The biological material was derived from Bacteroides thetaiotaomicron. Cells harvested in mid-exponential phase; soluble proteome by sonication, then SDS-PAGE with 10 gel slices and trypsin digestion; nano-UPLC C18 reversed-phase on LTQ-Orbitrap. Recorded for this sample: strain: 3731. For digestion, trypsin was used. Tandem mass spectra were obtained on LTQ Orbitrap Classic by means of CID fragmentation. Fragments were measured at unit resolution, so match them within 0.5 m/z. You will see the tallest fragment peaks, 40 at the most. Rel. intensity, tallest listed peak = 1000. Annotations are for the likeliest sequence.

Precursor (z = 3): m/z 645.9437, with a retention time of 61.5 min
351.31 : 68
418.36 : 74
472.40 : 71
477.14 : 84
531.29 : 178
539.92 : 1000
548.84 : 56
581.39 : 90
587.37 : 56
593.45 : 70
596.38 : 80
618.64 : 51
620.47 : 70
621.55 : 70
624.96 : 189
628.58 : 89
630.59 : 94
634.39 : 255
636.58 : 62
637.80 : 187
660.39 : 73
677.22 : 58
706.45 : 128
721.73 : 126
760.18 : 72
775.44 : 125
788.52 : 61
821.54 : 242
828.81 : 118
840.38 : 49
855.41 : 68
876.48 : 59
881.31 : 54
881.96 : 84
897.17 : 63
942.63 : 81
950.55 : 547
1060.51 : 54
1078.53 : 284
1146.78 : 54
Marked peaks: 418.36 (y(3)) | 660.39 (y(5)) | 775.44 (y(6)) | 876.48 (y(7)) | 548.84 (y(9)(2+)) | 630.59 (y(10)(2+)) | 477.14 (b(4)) | 677.22 (b(6)) | 840.38 (b(7)) | 1060.51 (b(9)) | 581.39 (b(10)(2+)) | 788.52 (b(14)(2+)) | 1078.53 (y(9)-H2O) | 539.92 (y(9)-H2O(2+))
Best candidate: DM[Oxidation]DVSIYGYTDNQGWR
Match confidence: high, 99%
Formula: C83H118N22O30S | Calculated monoisotopic mass: 1934.8105 Da | Mass error: -0.6 ppm | Bond coverage: 8 of 15 | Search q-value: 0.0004 | Precursor neutral mass: 1934.809 Da